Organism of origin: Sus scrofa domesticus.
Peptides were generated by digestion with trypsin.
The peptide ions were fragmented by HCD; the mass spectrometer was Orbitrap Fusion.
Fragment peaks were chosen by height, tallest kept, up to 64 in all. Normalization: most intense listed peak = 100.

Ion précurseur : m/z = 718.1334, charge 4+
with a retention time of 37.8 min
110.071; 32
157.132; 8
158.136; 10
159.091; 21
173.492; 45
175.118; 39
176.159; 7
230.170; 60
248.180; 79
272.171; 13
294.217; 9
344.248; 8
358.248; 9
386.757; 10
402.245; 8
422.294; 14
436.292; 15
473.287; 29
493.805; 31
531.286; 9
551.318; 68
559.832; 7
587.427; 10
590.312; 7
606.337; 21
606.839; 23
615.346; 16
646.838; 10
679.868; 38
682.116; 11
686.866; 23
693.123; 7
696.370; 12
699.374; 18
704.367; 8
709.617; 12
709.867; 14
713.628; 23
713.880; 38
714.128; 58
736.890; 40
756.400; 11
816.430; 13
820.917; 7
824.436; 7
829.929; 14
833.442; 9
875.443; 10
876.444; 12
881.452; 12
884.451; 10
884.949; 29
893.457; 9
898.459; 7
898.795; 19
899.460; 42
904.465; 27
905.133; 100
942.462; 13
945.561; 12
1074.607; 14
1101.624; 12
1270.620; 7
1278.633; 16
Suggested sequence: [+229.1629]-K[+229.1629]GAGVDDQENWHEGK[+229.1629]ENIR
Certainty: 99%
Modifications: a TMT 6/10/11-plex tag on the N-terminus, a TMT 6/10/11-plex tag on K1 and a TMT 6/10/11-plex tag on K15 | Theoretical neutral mass: 2868.5087 Da | Precursor error: -1.5 ppm | Intensity explained: 57% | Cleavages seen: 15 of 18 | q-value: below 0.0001
Peak labels:
110.071; 32 (immonium H)
157.132; 8 (?)
158.136; 10 (?)
159.091; 21 (immonium W)
173.492; 45 (?)
175.118; 39 (y1)
176.159; 7 (?)
230.170; 60 (intact tag)
248.180; 79 (?)
272.171; 13 (?)
294.217; 9 (b1++)
344.248; 8 (?)
358.248; 9 (b3++)
386.757; 10 (b4++)
402.245; 8 (y3)
422.294; 14 (?)
436.292; 15 (b5++)
473.287; 29 (y6++)
493.805; 31 (b6++)
531.286; 9 (y4)
551.318; 68 (b7++)
559.832; 7 (?)
587.427; 10 (b1)
590.312; 7 (?)
606.337; 21 (y8++)
606.839; 23 (b8-NH3++)
615.346; 16 (b8++)
646.838; 10 (?)
679.868; 38 (b9++)
682.116; 11 (?)
686.866; 23 (?)
693.123; 7 (?)
696.370; 12 (?)
699.374; 18 (y9++)
704.367; 8 (?)
709.617; 12 (?)
709.867; 14 (?)
713.628; 23 (prec-H2O++++)
713.880; 38 (prec-NH3++++)
714.128; 58 (prec-NH3++++ iso1)
736.890; 40 (b10++)
756.400; 11 (y10++)
816.430; 13 (?)
820.917; 7 (y11++)
824.436; 7 (?)
829.929; 14 (b11++)
833.442; 9 (?)
875.443; 10 (?)
876.444; 12 (y12-NH3++)
881.452; 12 (?)
884.451; 10 (?)
884.949; 29 (y12++)
893.457; 9 (?)
898.459; 7 (b12++)
898.795; 19 (?)
899.460; 42 (?)
904.465; 27 (?)
905.133; 100 (?)
942.462; 13 (y13++)
945.561; 12 (y6)
1074.607; 14 (y7)
1101.624; 12 (b7)
1270.620; 7 (?)
1278.633; 16 (?)